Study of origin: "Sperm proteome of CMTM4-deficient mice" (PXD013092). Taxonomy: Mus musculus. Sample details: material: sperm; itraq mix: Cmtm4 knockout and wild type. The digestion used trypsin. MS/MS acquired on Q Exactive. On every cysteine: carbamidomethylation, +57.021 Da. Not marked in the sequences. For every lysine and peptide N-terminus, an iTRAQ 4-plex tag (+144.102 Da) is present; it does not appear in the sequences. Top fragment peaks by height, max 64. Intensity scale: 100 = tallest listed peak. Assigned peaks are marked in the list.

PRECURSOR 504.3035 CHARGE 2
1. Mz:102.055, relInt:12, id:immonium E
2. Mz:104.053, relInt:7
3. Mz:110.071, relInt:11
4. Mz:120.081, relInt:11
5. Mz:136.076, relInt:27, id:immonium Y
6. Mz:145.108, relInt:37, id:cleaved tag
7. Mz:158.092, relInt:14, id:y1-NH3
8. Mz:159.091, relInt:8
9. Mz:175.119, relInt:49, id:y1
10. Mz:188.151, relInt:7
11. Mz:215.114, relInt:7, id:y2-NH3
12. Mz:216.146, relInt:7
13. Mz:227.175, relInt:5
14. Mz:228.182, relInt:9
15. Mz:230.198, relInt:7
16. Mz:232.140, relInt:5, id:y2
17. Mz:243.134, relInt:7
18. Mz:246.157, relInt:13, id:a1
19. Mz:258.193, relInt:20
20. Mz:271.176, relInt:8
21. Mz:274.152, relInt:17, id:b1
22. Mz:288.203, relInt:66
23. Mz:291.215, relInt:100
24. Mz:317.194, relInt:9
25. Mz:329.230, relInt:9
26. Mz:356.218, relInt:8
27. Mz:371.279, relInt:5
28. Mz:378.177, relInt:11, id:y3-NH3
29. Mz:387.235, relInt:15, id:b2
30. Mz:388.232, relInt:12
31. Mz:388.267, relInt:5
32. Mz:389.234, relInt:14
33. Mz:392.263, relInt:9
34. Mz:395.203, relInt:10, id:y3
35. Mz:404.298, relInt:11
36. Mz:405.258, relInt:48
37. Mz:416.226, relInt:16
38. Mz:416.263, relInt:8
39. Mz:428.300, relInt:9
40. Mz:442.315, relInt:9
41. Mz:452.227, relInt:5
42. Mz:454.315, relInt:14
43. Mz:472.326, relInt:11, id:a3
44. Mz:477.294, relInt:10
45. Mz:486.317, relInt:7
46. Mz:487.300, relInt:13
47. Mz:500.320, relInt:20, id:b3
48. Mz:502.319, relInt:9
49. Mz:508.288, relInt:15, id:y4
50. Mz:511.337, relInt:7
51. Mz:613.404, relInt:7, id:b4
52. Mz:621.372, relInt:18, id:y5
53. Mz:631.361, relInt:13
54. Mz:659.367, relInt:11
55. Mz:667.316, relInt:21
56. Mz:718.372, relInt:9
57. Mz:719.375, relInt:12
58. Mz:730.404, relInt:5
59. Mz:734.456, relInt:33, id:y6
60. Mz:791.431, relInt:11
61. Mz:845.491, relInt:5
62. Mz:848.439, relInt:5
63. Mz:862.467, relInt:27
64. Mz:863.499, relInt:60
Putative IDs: {"ELLLYGR": "99%"}
Calculated monoisotopic mass: 1006.5933 Da | Explained intensity: 32% | From protein: Protein transport protein Sec16A (Sec16a, E9QAT4) | Location: 1638-1644 | Protein's organism: Mus musculus | Precursor neutral mass: 1006.592 Da